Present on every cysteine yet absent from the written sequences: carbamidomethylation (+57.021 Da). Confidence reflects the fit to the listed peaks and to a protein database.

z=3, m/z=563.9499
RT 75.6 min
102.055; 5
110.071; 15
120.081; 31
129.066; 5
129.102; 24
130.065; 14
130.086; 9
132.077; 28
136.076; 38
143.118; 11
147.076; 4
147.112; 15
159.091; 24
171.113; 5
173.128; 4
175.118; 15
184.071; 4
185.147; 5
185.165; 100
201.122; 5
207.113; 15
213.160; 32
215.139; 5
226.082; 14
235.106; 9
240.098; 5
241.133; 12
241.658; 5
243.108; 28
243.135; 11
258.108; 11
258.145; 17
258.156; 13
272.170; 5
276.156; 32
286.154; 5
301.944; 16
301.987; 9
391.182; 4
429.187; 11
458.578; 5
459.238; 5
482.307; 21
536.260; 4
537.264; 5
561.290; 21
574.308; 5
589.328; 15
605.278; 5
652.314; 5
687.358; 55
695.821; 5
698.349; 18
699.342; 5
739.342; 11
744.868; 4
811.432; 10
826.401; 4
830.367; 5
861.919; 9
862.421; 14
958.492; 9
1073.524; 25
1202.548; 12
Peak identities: 147.112 y1 +K | 276.156 y2 +E | 391.182 y3 +D | 561.290 y5 +GL | 698.349 y6 +H | 811.432 y7 +I | 958.492 y8 +F | 1073.524 y9 +N(deam) | 537.264 y9++ | 1202.548 y10 +E | 652.314 y11++ +T | 695.821 y12++ +S | 739.342 y13++ +S | 213.160 b2 +VL | 129.102 y1-H2O | 130.086 y1-NH3 | 258.145 y2-H2O | 699.342 b13-NH3++ | 185.165 a2 | 143.118 internal GL-CO | 171.113 internal GL | 173.128 internal LS-CO | 201.122 internal LS | 102.055 E immonium | 110.071 H immonium | 120.081 F immonium
First choice: VLSSTEN(deam)FIHGLDEK 0.99
Monoisotopic mass: 1688.8257 Da; Precursor mass error: +1.3 ppm; Explained intensity: 49%; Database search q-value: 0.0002

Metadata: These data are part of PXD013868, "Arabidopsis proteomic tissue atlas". Material from Arabidopsis thaliana was analysed. Conditions of this sample: strain: Columbia-0; genotype: wild type. Proteins were subjected to digestion with trypsin. Recorded with HCD fragmentation (instrument: Q Exactive HF).